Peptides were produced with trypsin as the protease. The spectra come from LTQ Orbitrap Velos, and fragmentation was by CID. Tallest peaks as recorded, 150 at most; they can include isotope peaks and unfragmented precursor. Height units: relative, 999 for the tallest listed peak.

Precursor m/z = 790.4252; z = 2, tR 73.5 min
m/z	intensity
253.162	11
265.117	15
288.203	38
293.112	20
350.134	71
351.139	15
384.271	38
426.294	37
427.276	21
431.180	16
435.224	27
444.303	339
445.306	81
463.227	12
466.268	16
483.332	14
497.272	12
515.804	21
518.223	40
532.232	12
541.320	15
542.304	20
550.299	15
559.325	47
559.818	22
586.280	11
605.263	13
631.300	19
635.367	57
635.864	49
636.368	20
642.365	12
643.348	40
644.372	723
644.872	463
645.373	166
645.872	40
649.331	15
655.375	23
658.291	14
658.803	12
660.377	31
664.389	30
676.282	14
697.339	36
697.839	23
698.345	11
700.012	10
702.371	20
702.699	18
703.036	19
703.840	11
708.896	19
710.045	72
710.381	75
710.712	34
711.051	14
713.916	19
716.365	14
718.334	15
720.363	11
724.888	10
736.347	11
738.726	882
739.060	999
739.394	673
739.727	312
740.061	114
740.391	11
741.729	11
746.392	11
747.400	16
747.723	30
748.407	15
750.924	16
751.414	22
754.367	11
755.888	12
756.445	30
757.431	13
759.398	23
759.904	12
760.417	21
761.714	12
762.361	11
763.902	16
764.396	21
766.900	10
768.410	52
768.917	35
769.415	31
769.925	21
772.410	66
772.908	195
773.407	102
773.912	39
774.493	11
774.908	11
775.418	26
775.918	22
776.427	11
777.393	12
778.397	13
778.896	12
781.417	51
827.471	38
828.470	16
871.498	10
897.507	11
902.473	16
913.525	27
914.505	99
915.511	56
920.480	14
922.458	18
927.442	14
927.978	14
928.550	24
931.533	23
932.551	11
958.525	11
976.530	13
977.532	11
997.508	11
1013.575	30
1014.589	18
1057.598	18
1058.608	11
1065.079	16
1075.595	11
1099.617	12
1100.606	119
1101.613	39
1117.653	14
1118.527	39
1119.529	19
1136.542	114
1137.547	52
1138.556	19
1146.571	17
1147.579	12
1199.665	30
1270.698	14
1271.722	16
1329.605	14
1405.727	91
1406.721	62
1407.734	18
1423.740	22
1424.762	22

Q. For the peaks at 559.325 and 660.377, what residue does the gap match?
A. The gap comes to 101.052. The residue that fits is threonine (T), residue mass 101.048.

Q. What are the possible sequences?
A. YEGLSVSALTN(+0.98)LRR
Assignment confidence: 0.99

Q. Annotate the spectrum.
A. 265.117 (a2); 293.112 (b2); 350.134 (b3); 351.139 (b3 isotope); 426.294 (y3-H2O); 427.276 (y3-NH3); 444.303 (y3); 445.306 (y3 isotope); 466.268 (y8 2+); 515.804 (y9 2+); 532.232 (b5-H2O); 541.320 (y4-H2O); 542.304 (y4-NH3); 559.325 (y4); 631.300 (b6-H2O); 635.367 (y12-H2O 2+); 635.864 (y12-H2O 2+ isotope); 636.368 (y12-H2O 2+ 2nd isotope); 642.365 (y5-H2O); 643.348 (y5-NH3); 644.372 (y12 2+); 644.872 (y12 2+ isotope); 645.373 (y12 2+ 2nd isotope); 645.872 (y12 2+ 3rd isotope); 660.377 (y5); 708.896 (y13 2+); 718.334 (b7-H2O); 736.347 (b7); 756.445 (y6-NH3); 781.417 (precursor-H2O 2+); 827.471 (y7-NH3); 828.470 (y7-NH3 isotope); 902.473 (b9-H2O); 913.525 (y8-H2O); 914.505 (y8-NH3); 915.511 (y8-NH3 isotope); 920.480 (b9); 931.533 (y8); 1013.575 (y9-NH3); 1099.617 (y10-H2O); 1100.606 (y10-NH3); 1101.613 (y10-NH3 isotope); 1118.527 (b11-H2O); 1119.529 (b11-H2O isotope); 1136.542 (b11); 1137.547 (b11 isotope); 1138.556 (b11 2nd isotope); 1270.698 (y12-NH3); 1405.727 (b13); 1406.721 (b13 isotope); 1407.734 (b13 2nd isotope)